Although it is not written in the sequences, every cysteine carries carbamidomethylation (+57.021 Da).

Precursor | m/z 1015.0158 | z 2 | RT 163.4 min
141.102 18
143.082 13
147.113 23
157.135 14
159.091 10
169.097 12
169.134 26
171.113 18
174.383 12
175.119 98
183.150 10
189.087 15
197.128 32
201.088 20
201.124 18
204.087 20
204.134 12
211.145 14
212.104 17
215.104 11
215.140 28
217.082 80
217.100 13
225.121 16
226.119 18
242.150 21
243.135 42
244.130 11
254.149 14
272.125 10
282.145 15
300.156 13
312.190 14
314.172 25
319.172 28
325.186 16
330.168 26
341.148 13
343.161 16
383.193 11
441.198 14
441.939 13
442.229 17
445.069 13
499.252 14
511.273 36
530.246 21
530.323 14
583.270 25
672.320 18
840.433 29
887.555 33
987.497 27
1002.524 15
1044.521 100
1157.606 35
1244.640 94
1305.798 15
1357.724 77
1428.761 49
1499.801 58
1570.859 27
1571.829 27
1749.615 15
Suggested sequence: SELEAAALSLGFSLEQAHR (confidence 90%)
Formula: C88H141N25O30
Calculated mass: 2028.0276 Da
Mass error: -5.2 ppm
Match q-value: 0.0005
From protein: EF-hand domain-containing protein (CHLRE_12g505250v5, A8IJV3)
Position in protein: 281-299
Protein's organism: Chlamydomonas reinhardtii
Observed mass: 2028.017 Da
Stretches of unproven order: S1-E2, E4-A5, S13-E15, Q16-H18
Interpreted peaks: y1 = 175.119 | y4 = 511.273 | y7 = 840.433 | y8 = 987.497 | y9 = 1044.521 | y10 = 1157.606 | y11 = 1244.640 | y12 = 1357.724 | y13 = 1428.761 | y14 = 1499.801 | b2 = 217.082 | b3 = 330.168 | b5 = 530.246 | b7 = 672.320 | b4-H2O = 441.198 | b6-H2O = 583.270 | a2 = 189.087 | internal AA = 143.082 | internal LG = 171.113 | internal EA = 201.088 | internal LS = 201.124 | internal EL-CO = 215.140 | internal EL-H2O = 225.121 | internal EL = 243.135 | internal EAA = 272.125 | internal LEA = 314.172 | internal EAAA = 343.161 | internal LEQA = 442.229

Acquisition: The analysed material came from Chlamydomonas reinhardtii. The sample: strain: M32; genotype: wild type; material: isolated cilia. The peptides come from proteins digested with trypsin. For these measurements the instrument was Q Exactive HF and fragmentation was done by HCD.